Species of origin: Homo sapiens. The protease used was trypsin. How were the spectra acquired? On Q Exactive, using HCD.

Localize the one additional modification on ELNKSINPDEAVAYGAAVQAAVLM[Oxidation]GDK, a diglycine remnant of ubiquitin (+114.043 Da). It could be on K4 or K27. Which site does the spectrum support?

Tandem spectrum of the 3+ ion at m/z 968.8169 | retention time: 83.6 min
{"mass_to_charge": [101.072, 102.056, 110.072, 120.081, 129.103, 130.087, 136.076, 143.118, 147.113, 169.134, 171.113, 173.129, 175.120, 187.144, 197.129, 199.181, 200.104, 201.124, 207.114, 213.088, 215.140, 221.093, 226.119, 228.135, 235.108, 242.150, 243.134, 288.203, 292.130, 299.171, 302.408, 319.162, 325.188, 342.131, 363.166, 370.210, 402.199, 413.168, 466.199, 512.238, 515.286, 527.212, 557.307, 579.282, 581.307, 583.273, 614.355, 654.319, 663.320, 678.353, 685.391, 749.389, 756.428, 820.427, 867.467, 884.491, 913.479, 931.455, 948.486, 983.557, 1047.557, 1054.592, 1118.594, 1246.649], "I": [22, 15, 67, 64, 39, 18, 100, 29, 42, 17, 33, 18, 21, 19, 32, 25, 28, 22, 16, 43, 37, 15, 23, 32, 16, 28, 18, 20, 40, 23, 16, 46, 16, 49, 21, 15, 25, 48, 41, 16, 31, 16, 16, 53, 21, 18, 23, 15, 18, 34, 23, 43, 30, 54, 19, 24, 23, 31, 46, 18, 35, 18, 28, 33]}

Evidence: y3 at 319.162, y5 at 579.282 and y8 at 820.427. Fits K4. Does not fit K27. K4 carries the modification: ELNK[GG]SINPDEAVAYGAAVQAAVLM[Oxidation]GDK.

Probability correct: 99%
What each peak is: Q immonium 101.07 | a1 102.06 | y1-H2O 129.10 | y1-NH3 130.09 | Y immonium 136.08 | int AV-CO 143.12 | y1 147.11 | int AV 171.11 | int SI-CO 173.13 | int QA 200.10 | int SI 201.12 | int AY-CO 207.11 | int PD 213.09 | a2 215.14 | int YG 221.09 | int LN 228.14 | int AY 235.11 | int AVA 242.15 | b2 243.13 | int AYG 292.13 | int AVQ 299.17 | y3 319.16 | int INP 325.19 | int PDE 342.13 | int AYGA 363.17 | int AAVQ 370.21 | y4-CH4SO 402.20 | int PDEA 413.17 | y4 466.20 | int PDEAV 512.24 | y5-CH4SO 515.29 | int LNK[GG]S 557.31 | y5 579.28 | b4-H2O 581.31 | int PDEAVA 583.27 | y6-CH4SO 614.36 | b11-H2O 2+ 654.32 | b11 2+ 663.32 | y6 678.35 | y7-CH4SO 685.39 | y7 749.39 | y8-CH4SO 756.43 | y8 820.43 | y9-CH4SO 884.49 | b7 913.48 | y9-NH3 931.46 | y9 948.49 | y10-CH4SO 983.56 | y10 1047.56 | y11-CH4SO 1054.59 | y11 1118.59 | y13 1246.65